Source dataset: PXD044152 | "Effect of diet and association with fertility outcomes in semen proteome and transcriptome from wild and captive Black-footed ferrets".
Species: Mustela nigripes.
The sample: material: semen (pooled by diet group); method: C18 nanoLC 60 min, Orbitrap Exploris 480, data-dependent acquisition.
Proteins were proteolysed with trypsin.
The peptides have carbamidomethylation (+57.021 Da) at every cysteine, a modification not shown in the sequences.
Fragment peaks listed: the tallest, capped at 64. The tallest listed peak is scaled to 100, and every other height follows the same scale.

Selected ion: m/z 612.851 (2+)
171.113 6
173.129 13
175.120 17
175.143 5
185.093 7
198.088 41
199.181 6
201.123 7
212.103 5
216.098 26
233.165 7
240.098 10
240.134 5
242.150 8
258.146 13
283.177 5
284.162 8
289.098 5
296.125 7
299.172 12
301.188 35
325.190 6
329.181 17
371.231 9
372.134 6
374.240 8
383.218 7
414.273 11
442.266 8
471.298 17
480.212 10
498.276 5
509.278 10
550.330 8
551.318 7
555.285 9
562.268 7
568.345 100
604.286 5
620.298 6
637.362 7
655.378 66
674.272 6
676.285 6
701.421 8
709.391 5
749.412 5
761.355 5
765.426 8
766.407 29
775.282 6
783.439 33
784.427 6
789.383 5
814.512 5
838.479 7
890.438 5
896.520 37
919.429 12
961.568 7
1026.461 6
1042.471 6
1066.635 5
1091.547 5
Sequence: ASGLLQSPPNLK 99%
Modifications: none | Elemental formula: C54H93N15O17 | Explained intensity: 66% | Bond coverage: 8 of 11 | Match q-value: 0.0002 | Residues the ladder does not order: A1-S2, N10-K12
Matched peaks:
568.345  y5
655.378  y6
198.088  b3-H2O
896.520  y8
301.188  a4
783.439  y7
766.407  y7-NH3
216.098  b3
329.181  b4
471.298  y4
258.146  int(SGL)
414.273  a5
371.231  int(SGLL)
765.426  y7-H2O
242.150  int(LQ)
374.240  y3
442.266  b5
551.318  y5-NH3
637.362  y6-H2O
185.093  int(SP)
383.218  y7-H2O(2+)
171.113  int(GL)
325.190  int(PNL)
212.103  int(PN)
240.134  int(SGL-H2O)
1066.635  y10